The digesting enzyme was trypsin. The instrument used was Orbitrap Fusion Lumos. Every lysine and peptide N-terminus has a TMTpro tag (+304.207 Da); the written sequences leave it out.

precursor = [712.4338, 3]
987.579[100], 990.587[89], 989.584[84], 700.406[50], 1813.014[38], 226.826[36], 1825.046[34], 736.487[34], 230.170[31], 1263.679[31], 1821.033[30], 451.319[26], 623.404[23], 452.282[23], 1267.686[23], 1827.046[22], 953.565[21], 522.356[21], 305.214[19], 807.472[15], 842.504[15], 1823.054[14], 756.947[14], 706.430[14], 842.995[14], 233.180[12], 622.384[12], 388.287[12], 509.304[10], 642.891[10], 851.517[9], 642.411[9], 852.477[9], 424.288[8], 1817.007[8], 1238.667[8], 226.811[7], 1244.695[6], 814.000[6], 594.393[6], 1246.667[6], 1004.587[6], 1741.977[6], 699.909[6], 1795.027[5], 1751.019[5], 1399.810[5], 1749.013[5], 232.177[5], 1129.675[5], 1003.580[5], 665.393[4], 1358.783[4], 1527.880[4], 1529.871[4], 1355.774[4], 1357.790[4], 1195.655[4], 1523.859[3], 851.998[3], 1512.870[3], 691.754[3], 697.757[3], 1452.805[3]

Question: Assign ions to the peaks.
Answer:
y1 +K	451.319
y2 +A	522.356
y3 +T	623.404
y4 +L	736.487
y5 +D	851.517
y6²⁺ +K	642.411
y9²⁺ +LTE	814.000
y10²⁺ +G	842.504
b1 +F	452.282
b2 +G	509.304
b3 +L	622.384
b5 +TE	852.477
b6²⁺ +K	642.891
b7 +D	1399.810
b7²⁺	700.406
b8²⁺ +L	756.947
b9²⁺ +T	807.472
b10²⁺ +A	842.995
a1	424.288
a3	594.393
parent-H2O³⁺	706.430
cleaved tag	305.214

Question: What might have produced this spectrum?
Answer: FGLTEKDLTAK
Reliability: 99%

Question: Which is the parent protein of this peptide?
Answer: oxoglutarate dehydrogenase (succinyl-transferring) (sucA, Q6MJP2), residues 90 to 100.

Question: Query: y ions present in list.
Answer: y1, y2, y3, y4, y5, y6, y9 and y10.

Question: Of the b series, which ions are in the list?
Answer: b1, b2, b3, b5, b6, b7, b8, b9 and b10.

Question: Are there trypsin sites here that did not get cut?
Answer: n = 1; after K6.